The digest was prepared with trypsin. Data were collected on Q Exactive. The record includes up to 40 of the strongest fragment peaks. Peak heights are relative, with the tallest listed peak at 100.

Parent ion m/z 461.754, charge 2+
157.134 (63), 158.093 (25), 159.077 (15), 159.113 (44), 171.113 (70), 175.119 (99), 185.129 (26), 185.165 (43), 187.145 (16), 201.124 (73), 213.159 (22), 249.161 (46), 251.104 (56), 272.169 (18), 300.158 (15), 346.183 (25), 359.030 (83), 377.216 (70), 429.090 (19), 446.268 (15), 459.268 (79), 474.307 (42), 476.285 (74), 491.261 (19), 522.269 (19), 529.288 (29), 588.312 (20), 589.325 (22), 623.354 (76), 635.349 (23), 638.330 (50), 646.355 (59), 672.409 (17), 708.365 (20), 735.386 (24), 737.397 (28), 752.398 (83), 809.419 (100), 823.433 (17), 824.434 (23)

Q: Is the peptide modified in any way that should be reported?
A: No.

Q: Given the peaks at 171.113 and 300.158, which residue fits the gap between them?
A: The separation is 129.045, consistent with glutamate (E) at residue mass 129.043.

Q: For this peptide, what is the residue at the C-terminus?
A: It is arginine (R).

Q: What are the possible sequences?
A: LGEFVTTR
Reliability: firm, 99%

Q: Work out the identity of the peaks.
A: y1 at 175.119, y3 at 377.216, y4 at 476.285, y5 at 623.354, y6 at 752.398, y7 at 809.419, b2 at 171.113, b3 at 300.158, y1-NH3 at 158.093

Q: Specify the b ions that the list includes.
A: b2 and b3.